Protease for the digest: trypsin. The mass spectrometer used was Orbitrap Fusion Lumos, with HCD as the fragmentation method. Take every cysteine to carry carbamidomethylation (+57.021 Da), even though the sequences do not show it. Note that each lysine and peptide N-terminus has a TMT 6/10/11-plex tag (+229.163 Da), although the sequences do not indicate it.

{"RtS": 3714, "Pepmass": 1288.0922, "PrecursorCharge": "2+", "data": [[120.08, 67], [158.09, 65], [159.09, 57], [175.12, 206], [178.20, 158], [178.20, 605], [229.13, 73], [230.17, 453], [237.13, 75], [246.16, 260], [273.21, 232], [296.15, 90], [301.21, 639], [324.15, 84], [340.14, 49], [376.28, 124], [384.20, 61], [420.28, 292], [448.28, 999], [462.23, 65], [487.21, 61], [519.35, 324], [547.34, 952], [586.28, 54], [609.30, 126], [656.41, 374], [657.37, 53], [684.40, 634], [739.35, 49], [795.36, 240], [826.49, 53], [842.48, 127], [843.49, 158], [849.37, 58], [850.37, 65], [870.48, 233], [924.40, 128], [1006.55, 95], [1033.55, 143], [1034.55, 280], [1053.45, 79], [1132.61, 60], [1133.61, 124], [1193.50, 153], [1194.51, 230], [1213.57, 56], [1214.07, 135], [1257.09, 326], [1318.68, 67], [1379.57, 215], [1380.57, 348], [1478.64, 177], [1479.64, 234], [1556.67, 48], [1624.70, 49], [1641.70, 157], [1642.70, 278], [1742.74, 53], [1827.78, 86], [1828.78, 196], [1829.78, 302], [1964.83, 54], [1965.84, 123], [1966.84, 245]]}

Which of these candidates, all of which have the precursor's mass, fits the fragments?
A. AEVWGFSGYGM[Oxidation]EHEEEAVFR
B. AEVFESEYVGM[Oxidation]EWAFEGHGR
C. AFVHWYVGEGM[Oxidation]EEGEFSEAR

(C)

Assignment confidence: almost certain
Annotated peaks: b2 = 448.28 | b3 = 547.34 | b1 = 301.21 | b4 = 684.40 | cleaved tag = 230.17 | a4 = 656.41 | y13-CH4SO isotope = 1380.57 | a3 = 519.35 | a2 = 420.28 | y15-CH4SO isotope = 1642.70 | y2 = 246.16 | y17-CH4SO 2nd isotope = 1966.84 | y7 = 795.36 | y14-CH4SO isotope = 1479.64 | b5 = 870.48 | a1 = 273.21 | y13-CH4SO = 1379.57 | y1 = 175.12 | y14-CH4SO = 1478.64 | y15-CH4SO = 1641.70 | y11-CH4SO = 1193.50 | b6 = 1033.55 | y8 = 924.40 | a5 = 842.48 | y5 = 609.30 | y17-CH4SO isotope = 1965.84 | int(HW-CO) = 296.15 | y16-CH4SO = 1827.78 | int(HW) = 324.15 | y9 = 1053.45 | int(VH) = 237.13 | y2-NH3 = 229.13 | b9 = 1318.68 | F immonium = 120.08 | y1-NH3 = 158.09 | y4 = 462.23 | int(FVH) = 384.20 | int(HWY) = 487.21 | b7 = 1132.61 | W immonium = 159.09 | y17-CH4SO = 1964.83 | int(VHWY) = 586.28